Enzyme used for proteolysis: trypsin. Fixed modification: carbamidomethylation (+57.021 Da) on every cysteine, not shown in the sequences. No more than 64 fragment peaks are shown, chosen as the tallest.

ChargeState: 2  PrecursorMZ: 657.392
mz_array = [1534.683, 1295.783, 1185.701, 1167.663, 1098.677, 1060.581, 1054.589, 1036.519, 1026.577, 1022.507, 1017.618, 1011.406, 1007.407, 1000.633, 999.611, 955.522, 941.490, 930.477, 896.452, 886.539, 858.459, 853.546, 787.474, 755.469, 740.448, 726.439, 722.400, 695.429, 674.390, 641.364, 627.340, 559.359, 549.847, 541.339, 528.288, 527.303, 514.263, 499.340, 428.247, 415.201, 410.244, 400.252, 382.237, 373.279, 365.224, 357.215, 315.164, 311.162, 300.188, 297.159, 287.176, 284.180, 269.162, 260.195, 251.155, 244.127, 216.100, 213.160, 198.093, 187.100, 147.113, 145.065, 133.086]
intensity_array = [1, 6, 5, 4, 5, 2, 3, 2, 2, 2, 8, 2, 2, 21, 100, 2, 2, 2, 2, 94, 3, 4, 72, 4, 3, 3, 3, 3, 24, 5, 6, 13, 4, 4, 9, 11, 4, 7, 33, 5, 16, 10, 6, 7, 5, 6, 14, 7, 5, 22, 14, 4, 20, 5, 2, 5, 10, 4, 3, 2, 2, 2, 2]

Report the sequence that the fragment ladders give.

The precursor at m/z 657.392 with charge 2+ has a neutral mass of 1312.769 Da.

y ions in order from the C-terminus, measured from water plus a proton (19.018):
y1 147.113: +128.095 = K
y2 260.195: +113.082 = L/I
y3 373.279: +113.084 = L/I
y4 559.359: +186.080 = W
y5 674.390: +115.031 = D
y6 787.474: +113.084 = L/I
y7 886.539: +99.065 = V
y8 999.611: +113.072 = L/I
y9 1098.677: +99.066 = V
y10 1185.701: +87.024 = S
MH+ exceeds the last y ion by 128.08, corresponding to perhaps K, or Q, or A + G (order unknown)

b-ion series, N-terminus onward, starting at 1.007 (a proton):
b ion 216.100: +215.093 = perhaps N + T, or Q + S (order unknown)
b ion 315.164: +99.064 = V
b ion 428.247: +113.083 = L/I
b ion 527.303: +99.056 = V
b ion 941.490: +414.187 = residues not identified by this step
b ion 1054.589: +113.099 = L/I
b ion 1167.663: +113.074 = L/I
From the last b ion up to MH+ less water: 128.10 = K

Partial sequence: [128.08]SVLVLDWLLK. L = Leu or Ile.

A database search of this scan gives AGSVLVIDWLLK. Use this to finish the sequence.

AG weighs 128.059, for the gap of 128.08.
Whole peptide: calculated 1312.775 Da, measured 1312.769.

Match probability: 99%
Ions assigned:
ion	m/z
y1	147.113
b3-H2O	198.093
internal VL	213.160
b3	216.100
internal GSV	244.127
y2	260.195
b4-H2O	297.159
internal SVL	300.188
b4	315.164
internal GSVL	357.215
y3	373.279
a5	400.252
b5-H2O	410.244
internal IDW	415.201
b5	428.247
internal VIDW	514.263
b6	527.303
y9-NH3²⁺	541.339
y9²⁺	549.847
y4	559.359
y5	674.390
y6	787.474
y7	886.539
b9	941.490
y8	999.611
b10	1054.589
y9	1098.677
b11	1167.663
y10	1185.701